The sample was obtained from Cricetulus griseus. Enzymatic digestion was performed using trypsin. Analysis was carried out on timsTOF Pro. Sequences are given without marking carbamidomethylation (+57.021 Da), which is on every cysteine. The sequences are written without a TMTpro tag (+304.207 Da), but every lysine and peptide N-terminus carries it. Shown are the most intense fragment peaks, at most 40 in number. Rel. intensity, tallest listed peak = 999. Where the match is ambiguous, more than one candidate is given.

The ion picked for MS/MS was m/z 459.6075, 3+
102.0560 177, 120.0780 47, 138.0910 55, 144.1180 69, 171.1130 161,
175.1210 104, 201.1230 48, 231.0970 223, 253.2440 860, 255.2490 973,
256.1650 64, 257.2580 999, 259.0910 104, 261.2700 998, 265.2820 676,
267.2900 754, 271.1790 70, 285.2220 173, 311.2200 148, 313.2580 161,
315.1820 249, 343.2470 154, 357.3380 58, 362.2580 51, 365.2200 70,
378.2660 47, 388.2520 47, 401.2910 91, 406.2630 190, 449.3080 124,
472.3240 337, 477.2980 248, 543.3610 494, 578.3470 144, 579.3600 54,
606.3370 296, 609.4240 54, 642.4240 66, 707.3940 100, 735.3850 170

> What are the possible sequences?
1. TAEEVAALIR (secure, 99%)

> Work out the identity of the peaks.
y5	543.3610
y4	472.3240
b3	606.3370
b2	477.2980
b1	406.2630
immonium E	102.0560
b4	735.3850
a3	578.3470
a2	449.3080
y1	175.1210
a4	707.3940
y3	401.2910
y2-17	271.1790
y6	642.4240
int AAL	256.1650
a1	378.2660

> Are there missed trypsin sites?
Missed sites: 0.